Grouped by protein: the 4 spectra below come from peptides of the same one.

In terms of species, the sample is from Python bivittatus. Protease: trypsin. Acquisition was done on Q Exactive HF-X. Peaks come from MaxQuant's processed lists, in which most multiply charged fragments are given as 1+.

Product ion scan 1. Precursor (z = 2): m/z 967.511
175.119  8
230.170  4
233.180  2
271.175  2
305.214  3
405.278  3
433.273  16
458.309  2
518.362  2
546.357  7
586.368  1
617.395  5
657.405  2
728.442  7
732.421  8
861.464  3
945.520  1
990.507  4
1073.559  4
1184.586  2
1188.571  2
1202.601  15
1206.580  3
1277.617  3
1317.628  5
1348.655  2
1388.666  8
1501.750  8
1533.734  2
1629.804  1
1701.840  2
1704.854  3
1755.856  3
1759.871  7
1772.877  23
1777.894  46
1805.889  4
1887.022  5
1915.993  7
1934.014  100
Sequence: [TMTpro]-QLADEESEAAQGLLR (99%)
Matched peaks: 175.119 = y1, 458.309 = y4, 586.368 = y5, 657.405 = y6, 728.442 = y7, 1073.559 = y10, 1202.601 = y11, 1317.628 = y12, 1388.666 = y13, 1501.750 = y14, 433.273 = b1, 546.357 = b2, 617.395 = b3, 732.421 = b4, 861.464 = b5, 990.507 = b6, 1206.580 = b8, 1277.617 = b9, 1348.655 = b10, 1533.734 = b12, 271.175 = y2-NH3, 1184.586 = y11-H2O, 1188.571 = b8-H2O, 1629.804 = b13-NH3, 405.278 = a1, 518.362 = a2, 1934.014 = precursor, 305.214 = intact tag

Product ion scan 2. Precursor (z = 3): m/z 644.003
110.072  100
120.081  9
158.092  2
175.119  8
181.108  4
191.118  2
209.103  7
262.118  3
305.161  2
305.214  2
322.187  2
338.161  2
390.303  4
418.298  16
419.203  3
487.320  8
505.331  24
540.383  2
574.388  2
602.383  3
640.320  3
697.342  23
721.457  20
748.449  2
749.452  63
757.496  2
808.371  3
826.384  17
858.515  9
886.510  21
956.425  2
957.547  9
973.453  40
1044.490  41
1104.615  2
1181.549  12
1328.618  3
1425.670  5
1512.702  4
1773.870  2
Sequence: [TMTpro]-ISPFHAFEGGFNFR (99%)
Matched peaks: 175.119 = y1, 322.187 = y2, 640.320 = y5, 697.342 = y6, 826.384 = y7, 973.453 = y8, 1044.490 = y9, 1181.549 = y10, 1328.618 = y11, 1425.670 = y12, 1512.702 = y13, 418.298 = b1, 505.331 = b2, 602.383 = b3, 749.452 = b4, 886.510 = b5, 957.547 = b6, 1104.615 = b7, 158.092 = y1-NH3, 305.161 = y2-NH3, 419.203 = y3-NH3, 808.371 = y7-H2O, 956.425 = y8-NH3, 487.320 = b2-H2O, 390.303 = a1, 574.388 = a3, 721.457 = a4, 858.515 = a5, 181.108 = internal-HA-CO, 209.103 = internal-HA, 262.118 = internal-FN, 110.072 = H immonium, 120.081 = F immonium, 305.214 = intact tag

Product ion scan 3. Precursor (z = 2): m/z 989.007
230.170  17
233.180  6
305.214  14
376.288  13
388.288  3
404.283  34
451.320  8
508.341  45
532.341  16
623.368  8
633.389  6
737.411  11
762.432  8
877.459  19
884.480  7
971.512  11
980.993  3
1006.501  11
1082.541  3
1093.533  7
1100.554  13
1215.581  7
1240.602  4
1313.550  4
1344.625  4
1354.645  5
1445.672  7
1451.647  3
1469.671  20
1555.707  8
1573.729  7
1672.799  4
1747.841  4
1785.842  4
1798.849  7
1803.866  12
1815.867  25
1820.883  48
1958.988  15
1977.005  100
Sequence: [TMTpro]-VQTEDESFNDGK[TMTpro] (99%)
Matched peaks: 451.320 = y1, 508.341 = y2, 623.368 = y3, 737.411 = y4, 884.480 = y5, 971.512 = y6, 1100.554 = y7, 1215.581 = y8, 1344.625 = y9, 1445.672 = y10, 1573.729 = y11, 404.283 = b1, 532.341 = b2, 633.389 = b3, 762.432 = b4, 877.459 = b5, 1006.501 = b6, 1093.533 = b7, 1240.602 = b8, 1354.645 = b9, 1469.671 = b10, 1082.541 = y7-H2O, 1555.707 = y11-H2O, 376.288 = a1, 1977.005 = precursor, 305.214 = intact tag

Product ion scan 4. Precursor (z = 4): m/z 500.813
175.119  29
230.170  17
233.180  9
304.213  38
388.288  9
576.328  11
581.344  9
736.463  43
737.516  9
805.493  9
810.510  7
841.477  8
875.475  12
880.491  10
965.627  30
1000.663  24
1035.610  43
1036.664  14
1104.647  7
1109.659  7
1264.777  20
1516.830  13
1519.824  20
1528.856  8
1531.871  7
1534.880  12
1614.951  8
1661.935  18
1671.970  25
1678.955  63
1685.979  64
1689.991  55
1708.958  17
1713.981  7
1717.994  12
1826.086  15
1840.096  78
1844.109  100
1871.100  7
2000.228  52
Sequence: [TMTpro]-K[TMTpro]IDALDEK[TMTpro]R (99%)
Matched peaks: 175.119 = y1, 304.213 = y2(2+), 736.463 = y3, 1035.610 = y6, 737.516 = b1, 965.627 = b3, 1036.664 = b4, 1264.777 = b6, 2000.228 = precursor

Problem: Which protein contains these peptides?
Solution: Laminin subunit alpha-4 (LAMA4, A0A9F2R0Q6).